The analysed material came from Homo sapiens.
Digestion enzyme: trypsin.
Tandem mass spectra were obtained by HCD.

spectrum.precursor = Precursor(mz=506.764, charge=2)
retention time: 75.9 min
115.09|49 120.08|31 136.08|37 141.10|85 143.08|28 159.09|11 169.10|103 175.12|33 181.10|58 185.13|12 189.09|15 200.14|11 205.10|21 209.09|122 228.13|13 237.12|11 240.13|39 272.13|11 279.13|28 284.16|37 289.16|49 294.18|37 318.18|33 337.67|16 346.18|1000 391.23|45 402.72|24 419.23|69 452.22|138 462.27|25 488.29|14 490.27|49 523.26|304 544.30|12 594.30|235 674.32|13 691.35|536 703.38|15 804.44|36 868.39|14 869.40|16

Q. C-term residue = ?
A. Arginine (R).

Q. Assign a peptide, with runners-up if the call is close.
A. [Gln->pyro-Glu]-QPIPAAYNR (almost certain)

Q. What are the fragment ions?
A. 115.09 = internal AA-CO, 136.08 = imm Y, 141.10 = internal PA-CO, 143.08 = internal AA, 169.10 = internal PA, 175.12 = y1, 181.10 = a2, 209.09 = b2, 240.13 = internal PAA, 272.13 = y2-NH3, 289.16 = y2, 294.18 = a3, 337.67 = y6-NH3^2, 346.18 = y6^2, 391.23 = a4, 402.72 = y7^2, 419.23 = b4, 452.22 = y3, 462.27 = a5, 490.27 = b5, 523.26 = y4, 594.30 = y5, 674.32 = y6-NH3, 691.35 = y6, 804.44 = y7